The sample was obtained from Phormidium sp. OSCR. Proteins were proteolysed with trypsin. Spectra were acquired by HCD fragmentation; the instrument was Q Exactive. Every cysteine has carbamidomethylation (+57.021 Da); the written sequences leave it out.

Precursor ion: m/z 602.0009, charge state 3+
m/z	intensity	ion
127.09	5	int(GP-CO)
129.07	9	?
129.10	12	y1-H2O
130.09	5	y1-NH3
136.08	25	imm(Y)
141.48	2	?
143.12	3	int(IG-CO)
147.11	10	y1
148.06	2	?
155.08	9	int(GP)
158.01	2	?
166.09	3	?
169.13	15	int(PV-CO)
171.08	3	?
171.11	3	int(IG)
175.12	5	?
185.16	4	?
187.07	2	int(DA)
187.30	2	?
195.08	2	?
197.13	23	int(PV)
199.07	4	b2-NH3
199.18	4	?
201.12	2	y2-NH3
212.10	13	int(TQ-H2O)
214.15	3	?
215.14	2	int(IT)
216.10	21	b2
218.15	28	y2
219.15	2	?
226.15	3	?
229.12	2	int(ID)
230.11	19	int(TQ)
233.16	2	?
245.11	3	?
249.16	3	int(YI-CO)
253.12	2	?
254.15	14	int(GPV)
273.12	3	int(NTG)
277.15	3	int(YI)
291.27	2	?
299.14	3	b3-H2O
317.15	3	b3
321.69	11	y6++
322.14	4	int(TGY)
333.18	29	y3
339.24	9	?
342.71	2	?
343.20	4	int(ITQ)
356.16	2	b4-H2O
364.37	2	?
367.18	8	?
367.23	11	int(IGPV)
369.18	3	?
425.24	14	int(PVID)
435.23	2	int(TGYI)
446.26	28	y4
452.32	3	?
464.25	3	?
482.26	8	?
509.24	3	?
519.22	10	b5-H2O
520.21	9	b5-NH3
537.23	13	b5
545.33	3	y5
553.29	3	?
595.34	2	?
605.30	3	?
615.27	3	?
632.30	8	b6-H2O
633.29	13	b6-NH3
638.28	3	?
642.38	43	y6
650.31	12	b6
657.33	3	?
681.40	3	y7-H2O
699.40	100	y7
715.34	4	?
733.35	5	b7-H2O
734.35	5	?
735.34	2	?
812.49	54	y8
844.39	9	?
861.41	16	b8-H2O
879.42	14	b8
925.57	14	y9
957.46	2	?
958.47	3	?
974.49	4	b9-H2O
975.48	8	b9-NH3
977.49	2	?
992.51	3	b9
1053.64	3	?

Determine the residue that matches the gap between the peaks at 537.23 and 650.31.
Delta = 113.08; match: leucine or isoleucine (L/I) (residue mass 113.08).

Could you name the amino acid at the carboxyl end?
Lysine, i.e. K.

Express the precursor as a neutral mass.
A neutral mass of 1802.981 Da follows from (m/z − 1.00728) × 3.

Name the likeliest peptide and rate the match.
TNTGYITQIIGPVIDAK
Match confidence: 0.99